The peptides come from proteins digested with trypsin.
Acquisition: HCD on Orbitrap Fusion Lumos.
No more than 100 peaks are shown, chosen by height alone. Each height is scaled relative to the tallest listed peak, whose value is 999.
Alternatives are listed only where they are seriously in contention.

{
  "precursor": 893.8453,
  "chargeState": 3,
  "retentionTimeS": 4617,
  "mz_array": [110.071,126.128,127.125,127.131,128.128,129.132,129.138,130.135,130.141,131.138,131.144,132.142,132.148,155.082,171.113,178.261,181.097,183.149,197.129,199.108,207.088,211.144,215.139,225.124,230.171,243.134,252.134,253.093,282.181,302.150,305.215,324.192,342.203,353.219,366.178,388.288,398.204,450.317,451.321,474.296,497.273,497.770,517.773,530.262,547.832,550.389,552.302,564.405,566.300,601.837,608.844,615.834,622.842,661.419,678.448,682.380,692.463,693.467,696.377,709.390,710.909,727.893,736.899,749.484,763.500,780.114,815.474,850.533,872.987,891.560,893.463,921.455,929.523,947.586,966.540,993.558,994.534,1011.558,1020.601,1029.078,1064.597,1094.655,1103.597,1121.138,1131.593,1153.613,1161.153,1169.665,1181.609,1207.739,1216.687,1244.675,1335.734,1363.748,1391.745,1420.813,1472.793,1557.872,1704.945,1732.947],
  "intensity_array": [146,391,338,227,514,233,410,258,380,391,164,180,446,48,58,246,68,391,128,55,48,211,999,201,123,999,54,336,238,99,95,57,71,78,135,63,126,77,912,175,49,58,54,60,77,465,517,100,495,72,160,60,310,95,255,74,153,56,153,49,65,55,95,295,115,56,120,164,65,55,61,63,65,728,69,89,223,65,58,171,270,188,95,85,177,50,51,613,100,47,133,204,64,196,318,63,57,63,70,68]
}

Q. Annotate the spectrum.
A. 110.071 -> Imm-H, 126.128 -> tag reporter, 127.125 -> tag reporter, 127.131 -> tag reporter, 128.128 -> tag reporter, 129.132 -> tag reporter, 129.138 -> tag reporter, 130.135 -> tag reporter, 130.141 -> tag reporter, 131.138 -> tag reporter, 131.144 -> tag reporter, 132.142 -> tag reporter, 132.148 -> tag reporter, 171.113 -> int PT-CO, 181.097 -> int PT-H2O, 183.149 -> int PI-CO, 197.129 -> int VP, 199.108 -> int PT, 211.144 -> int PI, 215.139 -> a2, 225.124 -> b2-H2O, 243.134 -> b2, 282.181 -> int PIA, 305.215 -> tag ion, 324.192 -> b3-H2O, 342.203 -> b3, 353.219 -> int PIAA, 398.204 -> int PTAQ, 451.321 -> y1, 474.296 -> y6 2+, 497.273 -> int PTAQV, 547.832 -> y7 2+, 550.389 -> y2, 661.419 -> y3-NH3, 678.448 -> y3, 727.893 -> b13-H2O 2+, 736.899 -> b13 2+, 749.484 -> y4, 780.114 -> y18 3+, 815.474 -> y11 2+, 850.533 -> y5, 872.987 -> y12 2+, 929.523 -> y13 2+, 947.586 -> y6, 993.558 -> y14 2+, 1029.078 -> y15 2+, 1064.597 -> y16 2+, 1094.655 -> y7, 1121.138 -> y17 2+, 1169.665 -> y18 2+, 1207.739 -> y8, 1335.734 -> b12, 1472.793 -> b13, 1704.945 -> a15, 1732.947 -> b15

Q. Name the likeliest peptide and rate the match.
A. ELVPIAAQLDREHLFPTAQVK(+304.21) [99%]